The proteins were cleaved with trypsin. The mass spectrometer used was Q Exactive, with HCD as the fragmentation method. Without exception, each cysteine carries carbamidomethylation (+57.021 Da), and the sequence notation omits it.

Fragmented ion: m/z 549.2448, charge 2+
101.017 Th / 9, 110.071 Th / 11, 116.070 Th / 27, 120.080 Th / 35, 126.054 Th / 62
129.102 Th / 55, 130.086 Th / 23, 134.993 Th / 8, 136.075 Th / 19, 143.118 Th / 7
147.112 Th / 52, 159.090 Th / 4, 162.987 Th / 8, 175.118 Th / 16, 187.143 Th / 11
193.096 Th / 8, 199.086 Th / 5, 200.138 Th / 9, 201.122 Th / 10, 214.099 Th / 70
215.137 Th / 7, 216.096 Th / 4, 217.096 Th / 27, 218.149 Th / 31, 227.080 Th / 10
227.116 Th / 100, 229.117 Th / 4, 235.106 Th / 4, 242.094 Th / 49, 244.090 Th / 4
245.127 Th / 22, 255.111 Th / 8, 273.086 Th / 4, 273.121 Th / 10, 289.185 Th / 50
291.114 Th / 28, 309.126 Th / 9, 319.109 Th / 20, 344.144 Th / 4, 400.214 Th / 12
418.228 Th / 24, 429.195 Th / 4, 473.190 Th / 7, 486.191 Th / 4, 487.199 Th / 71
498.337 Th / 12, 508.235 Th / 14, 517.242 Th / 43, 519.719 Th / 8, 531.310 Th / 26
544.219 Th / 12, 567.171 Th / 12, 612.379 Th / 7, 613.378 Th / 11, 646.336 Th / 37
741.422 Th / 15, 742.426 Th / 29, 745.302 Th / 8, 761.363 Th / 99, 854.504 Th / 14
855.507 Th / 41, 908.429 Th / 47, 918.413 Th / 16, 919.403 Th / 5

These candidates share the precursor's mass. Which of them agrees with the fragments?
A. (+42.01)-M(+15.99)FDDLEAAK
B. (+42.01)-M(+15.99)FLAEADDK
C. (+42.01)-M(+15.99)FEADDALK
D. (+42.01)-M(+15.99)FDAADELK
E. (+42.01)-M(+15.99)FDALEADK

Pick A, (+42.01)-M(+15.99)FDDLEAAK. Totals of matched b and y ions: 9 for A, 3 for B, 3 for C, 4 for D and 4 for E.

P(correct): 90%
Ions assigned: 120.080 immonium F, 129.102 y1-H2O, 130.086 y1-NH3, 147.112 y1, 200.138 y2-H2O, 201.122 y2-NH3, 218.149 y2, 273.121 b2-CH4SO, 289.185 y3, 309.126 a2, 319.109 b2-H2O, 344.144 internal DDL, 400.214 y4-H2O, 418.228 y4, 429.195 internal DLEA, 517.242 p-CH4SO++, 531.310 y5, 567.171 b4, 646.336 y6, 745.302 b6-CH4SO, 761.363 y7, 908.429 y8